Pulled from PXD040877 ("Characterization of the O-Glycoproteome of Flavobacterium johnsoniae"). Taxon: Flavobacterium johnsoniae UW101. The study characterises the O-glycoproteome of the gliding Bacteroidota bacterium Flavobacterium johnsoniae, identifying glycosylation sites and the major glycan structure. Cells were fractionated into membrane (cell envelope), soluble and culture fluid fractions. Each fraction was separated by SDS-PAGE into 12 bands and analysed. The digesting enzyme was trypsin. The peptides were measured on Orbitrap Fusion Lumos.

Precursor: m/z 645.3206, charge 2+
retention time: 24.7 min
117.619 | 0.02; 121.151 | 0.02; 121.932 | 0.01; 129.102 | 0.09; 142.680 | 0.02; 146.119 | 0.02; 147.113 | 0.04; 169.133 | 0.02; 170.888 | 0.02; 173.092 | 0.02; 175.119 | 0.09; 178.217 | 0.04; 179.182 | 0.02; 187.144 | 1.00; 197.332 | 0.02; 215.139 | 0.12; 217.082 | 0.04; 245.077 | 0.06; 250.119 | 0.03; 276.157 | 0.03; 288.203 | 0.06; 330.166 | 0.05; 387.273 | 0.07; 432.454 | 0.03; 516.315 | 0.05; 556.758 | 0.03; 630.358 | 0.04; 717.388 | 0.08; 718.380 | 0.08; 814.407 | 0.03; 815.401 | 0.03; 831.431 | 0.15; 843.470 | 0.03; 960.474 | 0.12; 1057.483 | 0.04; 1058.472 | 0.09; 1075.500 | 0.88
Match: TIDENSNEVIR (99%)
PTMs: none; Formula: C52H88N16O22; Calculated monoisotopic mass: 1288.6259 Da; Explained intensity: 82%; Bonds covered: 9 of 10; Protein: Uncharacterized protein (Fjoh_3246, A5FEV3); Measured neutral mass: 1288.627 Da
Interpreted peaks: 175.119 is y1+, 187.144 is a2+, 215.139 is b2+, 217.082 is int. DE-CO, 245.077 is int. DE, 288.203 is y2+, 330.166 is b3+, 387.273 is y3+, 516.315 is y4+, 630.358 is y5+, 717.388 is y6+, 814.407 is y7-NH3+, 831.431 is y7+, 960.474 is y8+, 1057.483 is y9-H2O+, 1058.472 is y9-NH3+, 1075.500 is y9+